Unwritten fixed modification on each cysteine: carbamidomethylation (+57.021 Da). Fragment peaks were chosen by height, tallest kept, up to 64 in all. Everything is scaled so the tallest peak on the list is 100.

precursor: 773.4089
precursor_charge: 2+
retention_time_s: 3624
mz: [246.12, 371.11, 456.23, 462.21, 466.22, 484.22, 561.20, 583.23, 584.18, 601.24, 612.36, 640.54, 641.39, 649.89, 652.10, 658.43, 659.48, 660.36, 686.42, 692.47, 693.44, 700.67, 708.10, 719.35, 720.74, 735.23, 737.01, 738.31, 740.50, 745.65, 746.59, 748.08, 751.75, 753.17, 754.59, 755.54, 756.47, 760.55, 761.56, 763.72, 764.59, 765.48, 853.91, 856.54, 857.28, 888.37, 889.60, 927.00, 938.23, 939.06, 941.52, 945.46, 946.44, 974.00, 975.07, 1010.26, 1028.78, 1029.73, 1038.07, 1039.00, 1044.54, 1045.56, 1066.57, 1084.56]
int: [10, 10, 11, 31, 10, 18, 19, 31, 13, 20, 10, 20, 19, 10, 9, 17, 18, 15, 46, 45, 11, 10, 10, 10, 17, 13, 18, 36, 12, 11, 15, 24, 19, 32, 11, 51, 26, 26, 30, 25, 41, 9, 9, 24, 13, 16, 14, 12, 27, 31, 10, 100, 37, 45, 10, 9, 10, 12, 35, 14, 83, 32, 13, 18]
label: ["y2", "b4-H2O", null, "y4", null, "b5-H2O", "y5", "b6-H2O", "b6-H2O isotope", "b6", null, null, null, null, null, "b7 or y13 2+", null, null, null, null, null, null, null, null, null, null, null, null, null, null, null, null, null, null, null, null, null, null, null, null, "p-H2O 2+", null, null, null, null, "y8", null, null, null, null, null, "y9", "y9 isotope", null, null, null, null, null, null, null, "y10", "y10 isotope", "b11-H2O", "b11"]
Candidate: ETTGIVGLDVVSEAR 99%
Molecular formula: C65H112N18O25
Precursor mass error: -0.9 ppm
Explained intensity: 36%
Bonds covered: 6 of 14
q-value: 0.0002
Order taken from the database: E1-I5, L8-V10, S12-E13, A14-R15

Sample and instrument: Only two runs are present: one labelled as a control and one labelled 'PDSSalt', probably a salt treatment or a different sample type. Digestion enzyme: trypsin. Frag. method: CID. Low-resolution MS/MS; allow 0.5 m/z on fragment masses.